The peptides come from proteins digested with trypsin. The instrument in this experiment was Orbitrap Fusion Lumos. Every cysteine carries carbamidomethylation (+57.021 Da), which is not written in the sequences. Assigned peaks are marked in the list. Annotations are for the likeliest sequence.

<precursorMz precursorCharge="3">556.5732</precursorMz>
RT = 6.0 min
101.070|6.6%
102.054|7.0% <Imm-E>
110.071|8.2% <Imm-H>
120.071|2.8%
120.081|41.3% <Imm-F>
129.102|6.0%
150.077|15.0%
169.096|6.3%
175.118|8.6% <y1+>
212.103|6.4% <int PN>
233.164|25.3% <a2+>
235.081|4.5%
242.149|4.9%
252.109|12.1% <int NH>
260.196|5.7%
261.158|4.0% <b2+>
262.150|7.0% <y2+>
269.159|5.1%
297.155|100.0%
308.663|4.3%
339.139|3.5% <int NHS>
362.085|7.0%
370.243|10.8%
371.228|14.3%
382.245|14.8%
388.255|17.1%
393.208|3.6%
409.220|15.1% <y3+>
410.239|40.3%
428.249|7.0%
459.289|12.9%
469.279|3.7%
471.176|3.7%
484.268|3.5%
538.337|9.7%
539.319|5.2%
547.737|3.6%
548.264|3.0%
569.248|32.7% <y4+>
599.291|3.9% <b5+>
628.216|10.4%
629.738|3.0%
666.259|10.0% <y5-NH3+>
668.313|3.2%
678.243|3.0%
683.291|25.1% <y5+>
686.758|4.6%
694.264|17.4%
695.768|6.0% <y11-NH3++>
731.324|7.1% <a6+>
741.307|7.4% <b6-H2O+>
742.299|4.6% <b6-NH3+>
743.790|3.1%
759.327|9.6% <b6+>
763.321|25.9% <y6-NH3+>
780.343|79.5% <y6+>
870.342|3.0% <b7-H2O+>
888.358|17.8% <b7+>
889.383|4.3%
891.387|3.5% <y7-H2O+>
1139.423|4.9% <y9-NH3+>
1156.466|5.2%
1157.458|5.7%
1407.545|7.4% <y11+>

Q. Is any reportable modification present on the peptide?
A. No modification to report.

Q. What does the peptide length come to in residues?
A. The peptide has 13 residues.

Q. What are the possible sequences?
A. FINHSCEPNCFSR (confident)

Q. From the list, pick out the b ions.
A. b2, b5, b6 and b7.

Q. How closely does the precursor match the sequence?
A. The m/z should be 556.5733 in theory, so the error is -0.2 ppm.

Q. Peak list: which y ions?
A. y1, y2, y3, y4, y5, y6 and y11.